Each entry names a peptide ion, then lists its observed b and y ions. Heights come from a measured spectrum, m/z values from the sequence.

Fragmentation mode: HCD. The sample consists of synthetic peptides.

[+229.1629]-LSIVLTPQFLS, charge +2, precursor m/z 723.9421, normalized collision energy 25
219.134(24) y2
343.254(10) b1
366.202(6) y3
430.286(8) b2
543.370(38) b3
591.314(67) y5
642.439(100) b4
692.361(7) y6

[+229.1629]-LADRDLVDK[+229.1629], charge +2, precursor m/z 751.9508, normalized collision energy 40
343.254(26) b1
376.276(100) y1
400.727(6) b5(2+)
414.291(14) b2
457.269(2) b6(2+)
487.795(31) y6(2+)
491.303(18) y2
506.803(2) b7(2+)
529.318(45) b3
545.309(3) y7(2+)
564.317(14) b8(2+)
580.827(2) y8(2+)
590.371(10) y3
685.419(14) b4
703.455(31) y4
800.446(30) b5
818.482(18) y5
913.530(4) b6
974.583(8) y6
1012.599(10) b7
1127.626(84) b8
1160.647(3) y8

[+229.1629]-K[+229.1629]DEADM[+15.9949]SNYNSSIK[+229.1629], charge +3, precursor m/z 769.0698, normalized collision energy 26
351.731(27) b2(2+)
376.276(41) y1
416.252(9) b3(2+)
489.360(18) y2
509.284(100) b5(2+)
576.392(27) y3
582.802(9) b6(2+)
626.318(5) b7(2+)
663.424(36) y4
683.340(27) b8(2+)
764.871(32) b9(2+)
777.467(45) y5
821.893(27) b10(2+)
865.409(9) b11(2+)
908.925(5) b12(2+)
940.530(14) y6
965.467(5) b13(2+)
1017.562(5) b5
1141.605(5) y8
1288.641(18) y9

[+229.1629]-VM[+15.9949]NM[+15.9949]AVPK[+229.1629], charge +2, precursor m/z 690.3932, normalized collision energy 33
329.239(23) b1
473.328(100) y2
572.397(8) y3
643.434(8) y4
907.458(8) b6

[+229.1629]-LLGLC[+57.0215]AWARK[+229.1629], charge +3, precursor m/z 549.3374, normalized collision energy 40
266.692(2) y2(2+)
343.254(95) b1
376.276(59) y1
395.250(3) y4(2+)
430.769(7) y5(2+)
456.338(51) b2
513.360(97) b3
595.837(20) y8(2+)
603.414(4) y3
626.444(100) b4
635.868(3) b9(2+)
652.379(42) y9(2+)
786.474(28) b5
789.493(4) y4
857.512(24) b6
860.530(3) y5
1020.561(6) y6
1043.591(3) b7
1114.628(3) b8
1133.645(8) y7
1190.667(14) y8
1303.751(6) y9

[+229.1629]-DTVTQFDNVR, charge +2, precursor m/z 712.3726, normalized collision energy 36
175.119(87) y1
274.187(16) y2
345.197(47) b1
388.230(100) y3
446.245(38) b2
503.257(5) y4
545.313(62) b3
646.361(38) b4
650.326(9) y5
774.419(45) b5
778.384(10) y6
879.432(29) y7
921.488(10) b6
978.500(18) y8
1036.515(60) b7
1079.548(59) y9
1150.558(23) b8
1249.626(13) b9

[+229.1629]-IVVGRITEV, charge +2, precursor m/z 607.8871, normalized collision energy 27
118.086(2) y1
247.129(5) y2
343.254(79) b1
348.177(7) y3
377.760(25) b5(2+)
434.303(8) b6(2+)
442.323(24) b2
484.826(12) b7(2+)
541.391(18) b3
549.348(100) b8(2+)
598.413(4) b4
674.383(11) y6
773.452(17) y7
872.520(44) y8

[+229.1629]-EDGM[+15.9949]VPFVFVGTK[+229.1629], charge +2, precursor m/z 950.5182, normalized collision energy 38
359.213(26) b1
376.276(51) y1
474.240(91) b2
477.323(24) y2
531.261(30) b3
534.345(100) y3
562.339(4) y8(2+)
633.413(45) y4
678.297(40) b4
777.365(24) b5
780.482(58) y5
879.550(17) y6
1021.486(7) b7
1026.619(6) y7
1120.555(6) b8
1123.671(75) y8
1222.740(5) y9
1267.623(4) b9
1366.691(3) b10

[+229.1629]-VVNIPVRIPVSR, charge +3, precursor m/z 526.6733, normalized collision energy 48
175.119(56) y1
229.640(2) y4(2+)
262.151(7) y2
329.239(54) b1
361.219(4) y3
364.232(2) y6(2+)
428.307(54) b2
458.272(40) y4
462.293(6) y8(2+)
504.332(25) b7(2+)
518.835(2) y9(2+)
542.350(100) b3
560.874(3) b8(2+)
571.356(14) y5
575.856(2) y10(2+)
609.400(2) b9(2+)
625.391(5) y11(2+)
655.434(22) b4
851.555(2) b6
923.578(2) y8

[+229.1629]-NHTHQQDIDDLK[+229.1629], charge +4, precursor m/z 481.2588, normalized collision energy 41
241.140(1) b2(2+)
245.184(2) y2(2+)
283.151(3) b5(3+)
291.664(2) b3(2+)
325.837(2) b6(3+)
344.213(12) b1
360.193(11) b4(2+)
364.179(5) b7(3+)
376.276(100) y1
424.222(21) b5(2+)
440.216(1) b9(3+)
481.272(17) b2
488.252(9) b6(2+)
489.360(22) y2
538.295(10) y7(2+)
545.765(38) b7(2+)
582.320(14) b3
602.307(2) b8(2+)
604.387(10) y3
659.820(2) b9(2+)
717.334(2) b10(2+)
719.379(16) b4
847.437(2) b5

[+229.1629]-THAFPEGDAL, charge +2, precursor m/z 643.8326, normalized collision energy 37
132.102(7) y1
203.139(10) y2
331.218(12) b1
392.221(4) b5(2+)
456.742(6) b6(2+)
468.277(40) b2
485.253(3) b7(2+)
504.230(1) y5
539.314(100) b3
542.767(26) b8(2+)
578.285(1) b9(2+)
601.283(15) y6
686.382(98) b4
748.351(1) y7
912.478(3) b6
969.499(1) b7
1084.526(4) b8

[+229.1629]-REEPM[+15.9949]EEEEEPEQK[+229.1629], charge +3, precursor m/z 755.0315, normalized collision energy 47
193.639(13) b1(2+)
258.161(15) b2(2+)
322.682(49) b3(2+)
365.718(10) y4(2+)
371.208(47) b4(2+)
376.276(100) y1
386.271(30) b1
444.726(8) b5(2+)
504.334(96) y2
509.247(6) b6(2+)
515.314(21) b2
573.769(7) b7(2+)
633.377(58) y3
638.290(4) b8(2+)
644.357(41) b3
730.430(89) y4
741.409(5) b4
859.472(5) y5
988.515(4) y6

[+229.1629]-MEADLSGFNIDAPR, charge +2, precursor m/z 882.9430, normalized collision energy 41
175.119(46) y1
272.172(26) y2
343.209(100) y3
361.211(23) b1
458.236(6) y4
490.253(31) b2
561.290(11) b3
571.320(3) y5
676.317(76) b4
685.363(3) y6
789.401(15) b5
832.431(3) y7
876.433(12) b6
889.453(4) y8
933.455(23) b7
976.485(6) y9
1080.523(6) b8
1089.569(20) y10
1194.566(8) b9
1204.596(4) y11
1275.633(5) y12
1404.675(3) y13
1422.677(3) b11

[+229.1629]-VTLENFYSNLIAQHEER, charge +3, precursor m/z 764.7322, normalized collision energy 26
175.119(14) y1
285.635(6) y4(2+)
304.162(17) y2
329.239(7) b1
349.664(2) y5(2+)
385.183(14) y6(2+)
430.286(9) b2
433.204(13) y3
441.725(14) y7(2+)
498.267(7) y8(2+)
543.370(22) b3
555.289(5) y9(2+)
570.263(29) y4
598.805(10) y10(2+)
672.413(36) b4
698.322(25) y5
769.359(100) y6